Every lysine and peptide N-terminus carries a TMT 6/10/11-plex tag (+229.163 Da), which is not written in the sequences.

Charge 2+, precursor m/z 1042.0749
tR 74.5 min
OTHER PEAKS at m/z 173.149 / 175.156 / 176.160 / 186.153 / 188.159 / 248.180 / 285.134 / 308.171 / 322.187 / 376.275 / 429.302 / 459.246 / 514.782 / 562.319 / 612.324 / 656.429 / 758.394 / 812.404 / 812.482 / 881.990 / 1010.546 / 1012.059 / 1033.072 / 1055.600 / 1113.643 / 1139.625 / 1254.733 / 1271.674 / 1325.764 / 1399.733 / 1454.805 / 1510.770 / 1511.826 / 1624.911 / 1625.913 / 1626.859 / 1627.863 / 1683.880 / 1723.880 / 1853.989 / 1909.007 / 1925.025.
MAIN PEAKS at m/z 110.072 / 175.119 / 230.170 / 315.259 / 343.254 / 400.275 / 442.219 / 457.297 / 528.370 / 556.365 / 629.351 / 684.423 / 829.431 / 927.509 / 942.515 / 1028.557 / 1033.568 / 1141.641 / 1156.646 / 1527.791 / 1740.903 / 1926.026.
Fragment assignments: 110.072 = Imm-H, 175.119 = y1, 230.170 = intact tag, 285.134 = HF internal, 308.171 = GLH internal, 315.259 = a1, 322.187 = y2, 343.254 = b1, 400.275 = b2, 429.302 = a3, 442.219 = y3-NH3, 457.297 = b3, 459.246 = y3, 528.370 = a4, 556.365 = b4, 612.324 = y5-NH3, 629.351 = y5, 656.429 = a5, 684.423 = b5, 758.394 = y6, 812.404 = y7-NH3, 812.482 = b6, 829.431 = y7, 927.509 = b7, 942.515 = y8, 1010.546 = b8-H2O, 1028.557 = b8, 1033.072 = prec-H2O++, 1033.568 = prec-NH3++, 1055.600 = y9, 1113.643 = a9, 1139.625 = y10-NH3, 1141.641 = b9, 1156.646 = y10, 1254.733 = b10, 1271.674 = y11, 1325.764 = b11, 1399.733 = y12, 1454.805 = b12, 1510.770 = y13-NH3, 1511.826 = b13, 1527.791 = y13, 1624.911 = b14, 1625.913 = b14 isotope, 1626.859 = y14, 1627.863 = y14 isotope, 1683.880 = y15, 1723.880 = y16-NH3, 1740.903 = y16
Potential peptides:
  IGGVQQDTILAEGLHFR: 0.99
Modified residues: only the fixed ones | Elemental formula: C90[13C]4H152N25[15N]O27 | Theoretical neutral mass: 2082.1425 Da | Mass error: -3.5 ppm | Bond coverage: 16 of 16 | Order not fixed by the main ion series: none

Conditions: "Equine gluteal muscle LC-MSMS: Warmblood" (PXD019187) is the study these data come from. Organism(s): Equus caballus. Conditions of this sample: strain: Warmblood; material: gluteus medius muscle; mixed groups: myofibrillar myopathy and control horses in one TMT10 set; extract: RIPA buffer protein extract, tryptic peptides. Proteolysis was carried out with trypsin. MS used: Q Exactive HF.